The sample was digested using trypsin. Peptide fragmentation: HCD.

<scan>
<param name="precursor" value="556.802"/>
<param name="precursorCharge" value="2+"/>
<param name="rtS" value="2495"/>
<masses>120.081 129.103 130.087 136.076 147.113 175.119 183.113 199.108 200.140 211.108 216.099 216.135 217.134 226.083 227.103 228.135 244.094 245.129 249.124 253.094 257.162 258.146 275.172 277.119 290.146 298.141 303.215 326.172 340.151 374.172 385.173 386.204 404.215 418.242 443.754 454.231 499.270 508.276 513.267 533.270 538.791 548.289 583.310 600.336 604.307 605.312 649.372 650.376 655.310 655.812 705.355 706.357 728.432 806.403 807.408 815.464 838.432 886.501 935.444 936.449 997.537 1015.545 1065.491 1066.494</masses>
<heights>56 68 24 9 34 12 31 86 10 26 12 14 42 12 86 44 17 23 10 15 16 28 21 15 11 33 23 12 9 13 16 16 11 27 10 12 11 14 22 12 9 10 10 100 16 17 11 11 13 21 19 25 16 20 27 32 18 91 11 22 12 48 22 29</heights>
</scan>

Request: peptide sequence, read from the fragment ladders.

The 2+ precursor at m/z 556.802 corresponds to a neutral mass of 1111.589 Da.

Starting from water plus a proton (19.018), the y series reads from the C-terminus:
y1 147.113: +128.095 = K
y2 275.172: +128.059 = Q
y3 404.215: +129.043 = E
y5 600.336: +196.121 = a gap that fits P + V (order open)
y6 728.432: +128.096 = K
y7 815.464: +87.032 = S
y8 886.501: +71.037 = A
y9 1015.545: +129.044 = E
MH+ minus the last y ion: 97.05 = P

We read the b series from the N-terminus, starting from a proton (1.007):
b2 227.103: +226.096 = a gap that fits E + P (order open)
b3 298.141: +71.038 = A
b4 385.173: +87.032 = S
b5 513.267: +128.094 = K
b ion 838.432: +325.165 = a stretch that the mass alone does not identify
From the final b ion to the full peptide (MH+, water subtracted): 256.15 = a gap that fits K + Q (order open)

Reading, N- to C-terminus: PEASK[gap 196.121]EQK (unresolved stretches are given as masses).

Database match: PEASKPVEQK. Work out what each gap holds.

Gap 196.121 -> PV (196.121)
The whole peptide comes to 1111.587 Da, against 1111.589 measured.

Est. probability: 0.99
Explained peaks: 129.103: y1-H2O | 130.087: y1-NH3 | 147.113: y1 | 199.108: a2 | 216.135: SK internal | 227.103: b2 | 257.162: y2-H2O | 258.146: y2-NH3 | 275.172: y2 | 298.141: b3 | 326.172: PVE internal | 385.173: b4 | 386.204: y3-H2O | 404.215: y3 | 443.754: y8++ | 454.231: PVEQ internal | 499.270: y9-H2O++ | 508.276: y9++ | 513.267: b5 | 548.289: p-NH3++ | 583.310: y5-NH3 | 600.336: y5 | 728.432: y6 | 815.464: y7 | 838.432: b8 | 886.501: y8 | 997.537: y9-H2O | 1015.545: y9